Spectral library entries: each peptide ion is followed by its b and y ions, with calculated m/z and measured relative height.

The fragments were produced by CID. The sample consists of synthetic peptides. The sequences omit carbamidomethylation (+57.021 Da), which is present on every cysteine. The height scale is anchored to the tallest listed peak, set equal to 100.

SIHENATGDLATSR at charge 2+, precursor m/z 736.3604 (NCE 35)
262.151	1	y2+
338.182	8	b3+
360.188	1	y7++
363.199	4	y3+
434.236	4	y4+
446.230	1	y9++
463.204	1	b9++
467.225	7	b4+
503.252	1	y10++
547.320	15	y5+
555.265	1	b11++
567.773	1	y11++
581.268	6	b5+
636.302	100	y12++
649.305	1	b13++
652.305	10	b6+
662.347	3	y6+
692.844	3	y13++
719.368	17	y7+
753.353	4	b7+
810.374	1	b8+
820.416	21	y8+
891.453	13	y9+
925.401	9	b9+
1005.496	26	y10+
1038.485	3	b10+
1109.522	4	b11+
1134.539	21	y11+
1210.570	1	b12+
1271.597	2	y12+
1297.602	1	b13+

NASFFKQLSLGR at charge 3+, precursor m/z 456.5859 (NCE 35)
173.116	1	y3++
175.119	1	y1+
186.087	22	b2+
216.632	2	y4++
232.140	8	y2+
273.119	5	b3+
273.174	5	y5++
337.203	3	y6++
345.224	12	y3+
348.179	1	b6++
401.251	3	y7++
412.208	7	b7++
420.188	1	b4+
432.257	30	y4+
468.751	7	b8++
474.785	13	y8++
512.267	7	b9++
545.341	9	y5+
548.319	54	y9++
567.256	3	b5+
568.809	3	b10++
591.835	100	y10++
597.319	1	b11++
627.354	10	y11++
673.399	2	y6+
695.351	4	b6+
801.494	1	y7+
823.410	4	b7+
936.494	1	b8+
948.562	1	y8+
1023.526	1	b9+

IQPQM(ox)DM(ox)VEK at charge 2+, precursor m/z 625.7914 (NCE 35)
242.150	13	b2+
276.155	1	y2+
339.203	1	b3+
375.224	1	y3+
456.694	1	y7++
467.261	1	b4+
505.220	100	y8++
522.259	1	y4+
569.249	2	y9++
614.297	1	b5+
637.286	1	y5+
729.324	1	b6+
784.322	1	y6+
876.359	1	b7+
912.380	1	y7+
975.427	1	b8+
1009.433	63	y8+
1104.470	1	b9+
1137.491	1	y9+

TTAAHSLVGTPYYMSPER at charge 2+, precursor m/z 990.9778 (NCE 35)
304.162	1	y2+
345.177	1	b4+
401.214	3	y3+
470.248	1	b10++
482.236	7	b5+
488.246	7	y4+
569.268	6	b6+
572.261	1	y9++
600.306	1	b12++
600.771	1	y10++
619.287	5	y5+
650.306	1	y11++
682.352	14	b7+
706.848	1	y12++
747.358	1	b14++
750.364	1	y13++
781.420	33	b8+
782.350	13	y6+
790.874	7	b15++
818.893	19	y14++
838.442	10	b9+
839.401	3	b16++
854.412	3	y15++
889.930	3	y16++
903.922	3	b17++
939.489	18	b10+
940.454	6	y17++
945.413	3	y7+
1036.542	1	b11+
1042.466	59	y8+
1143.514	19	y9+
1199.605	5	b12+
1200.535	100	y10+
1299.604	49	y11+
1362.669	4	b13+
1412.688	22	y12+
1493.709	6	b14+
1499.720	35	y13+
1580.741	5	b15+
1636.779	6	y14+
1707.816	1	y15+
1778.853	1	y16+
1806.837	3	b17+

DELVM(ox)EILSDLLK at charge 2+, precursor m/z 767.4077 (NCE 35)
245.077	11	b2+
260.197	4	y2+
358.161	26	b3+
373.281	7	y3+
401.258	1	y7++
457.229	19	b4+
488.308	29	y4+
539.297	4	y9++
575.340	83	y5+
588.831	15	y10++
604.265	25	b5+
645.373	38	y11++
688.424	48	y6+
709.894	6	y12++
733.307	13	b6+
801.508	23	y7+
846.391	34	b7+
930.551	36	y8+
959.475	52	b8+
1046.507	25	b9+
1077.586	100	y9+
1161.534	7	b10+
1176.654	33	y10+
1274.618	15	b11+
1289.739	11	y11+
1387.703	25	b12+

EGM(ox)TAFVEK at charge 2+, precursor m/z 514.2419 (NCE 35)
147.113	3	y1+
187.071	1	b2+
276.155	28	y2+
297.168	1	y5++
334.107	4	b3+
375.224	40	y3+
421.210	10	y7++
435.154	1	b4+
449.721	3	y8++
522.292	100	y4+
593.329	44	y5+
653.260	1	b6+
694.377	34	y6+
752.328	2	b7+
841.412	2	y7+
881.371	5	b8+
898.434	1	y8+

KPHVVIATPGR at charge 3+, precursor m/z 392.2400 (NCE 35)
113.581	1	b2++
116.574	1	y2++
215.624	1	y4++
226.155	1	b2+
231.645	1	b4++
232.140	10	y2+
329.193	100	y3+
337.721	2	b6++
357.219	6	y7++
363.214	6	b3+
406.753	5	y8++
430.241	56	y4+
462.282	21	b4+
472.290	1	b9++
475.283	15	y9++
500.801	1	b10++
501.278	67	y5+
523.809	3	y10++
561.351	53	b5+
614.362	32	y6+
674.435	15	b6+
713.430	2	y7+
745.472	7	b7+
812.499	1	y8+
846.520	4	b8+

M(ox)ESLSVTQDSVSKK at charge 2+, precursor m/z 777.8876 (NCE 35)
275.208	3	y2+
277.085	18	b2+
362.240	14	y3+
364.117	14	b3+
396.217	2	y7++
461.308	4	y4+
477.201	5	b4+
496.275	3	y9++
539.791	6	y10++
548.340	44	y5+
564.233	6	b5+
596.333	5	y11++
639.849	50	y12++
663.302	28	b6+
663.367	28	y6+
704.370	10	y13++
704.835	10	b13++
764.349	6	b7+
791.426	14	y7+
892.408	100	b8+
892.473	100	y8+
991.542	39	y9+
1007.435	19	b9+
1078.574	94	y10+
1094.467	2	b10+
1191.658	24	y11+
1193.535	4	b11+
1278.690	21	y12+
1280.568	5	b12+
1407.733	2	y13+
1408.662	9	b13+

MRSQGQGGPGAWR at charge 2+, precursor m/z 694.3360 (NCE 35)
288.149	20	b2+
322.169	5	y6++
361.198	33	y2+
373.174	2	b7++
375.181	18	b3+
401.685	5	b8++
432.235	8	y3+
443.220	3	y9++
450.211	5	b9++
478.722	3	b10++
489.257	15	y4+
503.239	17	b4+
507.249	6	y10++
514.241	2	b11++
560.261	25	b5+
586.310	59	y5+
607.280	9	b12++
643.331	47	y6+
688.320	29	b6+
700.353	29	y7+
745.341	19	b7+
802.362	54	b8+
828.411	24	y8+
885.433	72	y9+
899.415	5	b9+
956.437	19	b10+
1013.491	28	y10+
1027.474	70	b11+
1100.523	100	y11+
1213.553	65	b12+
1256.624	1	y12+

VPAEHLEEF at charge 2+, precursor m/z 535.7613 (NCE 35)
166.086	18	y1+
197.128	3	b2+
268.166	3	b3+
295.129	8	y2+
324.179	2	b6++
388.701	15	b7++
397.208	3	b4+
402.182	3	y6++
424.171	7	y3+
453.222	100	b8++
486.227	86	y8++
647.351	15	b6+
674.314	3	y5+
776.394	36	b7+
803.357	4	y6+
874.394	10	y7+
905.436	33	b8+
971.447	9	y8+